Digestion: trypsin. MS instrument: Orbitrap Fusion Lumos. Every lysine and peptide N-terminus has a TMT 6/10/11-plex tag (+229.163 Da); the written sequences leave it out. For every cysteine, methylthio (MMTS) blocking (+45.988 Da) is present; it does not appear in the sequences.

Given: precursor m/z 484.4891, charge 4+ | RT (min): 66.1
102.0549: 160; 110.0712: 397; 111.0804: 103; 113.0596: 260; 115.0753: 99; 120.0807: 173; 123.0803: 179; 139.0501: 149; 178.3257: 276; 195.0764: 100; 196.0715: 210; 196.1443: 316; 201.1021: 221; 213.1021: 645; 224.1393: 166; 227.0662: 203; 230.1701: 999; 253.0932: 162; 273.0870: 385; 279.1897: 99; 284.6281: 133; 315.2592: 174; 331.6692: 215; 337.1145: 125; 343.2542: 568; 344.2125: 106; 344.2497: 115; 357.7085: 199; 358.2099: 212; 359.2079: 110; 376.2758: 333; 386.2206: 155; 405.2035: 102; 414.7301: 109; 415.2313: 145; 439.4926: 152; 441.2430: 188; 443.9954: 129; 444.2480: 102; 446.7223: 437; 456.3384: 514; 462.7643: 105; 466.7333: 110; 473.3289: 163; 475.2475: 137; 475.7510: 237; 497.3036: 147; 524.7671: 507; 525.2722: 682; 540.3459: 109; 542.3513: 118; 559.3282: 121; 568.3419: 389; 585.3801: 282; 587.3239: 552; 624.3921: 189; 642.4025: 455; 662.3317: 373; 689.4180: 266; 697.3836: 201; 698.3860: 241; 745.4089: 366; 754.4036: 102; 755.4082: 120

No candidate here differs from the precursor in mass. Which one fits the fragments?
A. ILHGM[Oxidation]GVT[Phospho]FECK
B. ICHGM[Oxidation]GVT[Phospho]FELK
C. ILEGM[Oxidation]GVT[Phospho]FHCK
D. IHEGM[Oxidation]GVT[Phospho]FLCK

Option: C; peptide: ILEGM[Oxidation]GVT[Phospho]FHCK. How many b and y ions match? 4 for A, 2 for B, 9 for C and 3 for D.

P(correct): 99%
Interpreted peaks: 230.1701 is cleaved tag, 525.2722 is y2+, 343.2542 is b1+, 456.3384 is b2+, 524.7671 is y7-H3PO4++, 642.4025 is b4+, 446.7223 is y5-H3PO4++, 110.0712 is H immonium, 662.3317 is y3+, 376.2758 is y1+, 585.3801 is b3+, 331.6692 is y3++, 624.3921 is b4-H2O+, 315.2592 is a1+, 120.0807 is F immonium, 102.0549 is E immonium, 405.2035 is y4++